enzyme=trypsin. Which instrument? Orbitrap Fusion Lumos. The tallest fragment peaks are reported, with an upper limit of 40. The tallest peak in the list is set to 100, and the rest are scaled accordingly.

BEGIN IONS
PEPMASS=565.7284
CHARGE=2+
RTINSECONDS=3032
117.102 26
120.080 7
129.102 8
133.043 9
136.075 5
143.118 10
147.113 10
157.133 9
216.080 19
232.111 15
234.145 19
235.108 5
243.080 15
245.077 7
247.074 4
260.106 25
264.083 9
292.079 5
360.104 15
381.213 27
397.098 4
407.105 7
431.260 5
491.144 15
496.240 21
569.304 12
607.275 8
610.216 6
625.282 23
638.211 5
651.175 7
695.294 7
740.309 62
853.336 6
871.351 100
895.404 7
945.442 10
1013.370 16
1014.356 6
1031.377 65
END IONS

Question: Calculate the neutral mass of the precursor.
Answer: Taking the proton mass 1.00728 off the m/z and then multiplying by 2 gives 1129.442 Da.

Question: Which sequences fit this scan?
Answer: VC[Carbamidomethyl]MDEDFSK [99%]

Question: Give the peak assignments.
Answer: imm. F (120.080) | y1-H2O (129.102) | imm. C(cam) (133.043) | y1 (147.113) | a2 (232.111) | y2 (234.145) | internal FS (235.108) | internal DE (245.077) | internal MD (247.074) | b2 (260.106) | internal C[Carbamidomethyl]M-CO (264.083) | internal C[Carbamidomethyl]M (292.079) | internal DED (360.104) | y3 (381.213) | internal C[Carbamidomethyl]MD (407.105) | internal MDED (491.144) | y4 (496.240) | y5-H2O (607.275) | y5 (625.282) | y6 (740.309) | y7-H2O (853.336) | y7 (871.351) | y8-H2O (1013.370) | y8-NH3 (1014.356) | y8 (1031.377)

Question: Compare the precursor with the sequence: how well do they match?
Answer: Against the calculated m/z of 565.7283, the error is +0.2 ppm.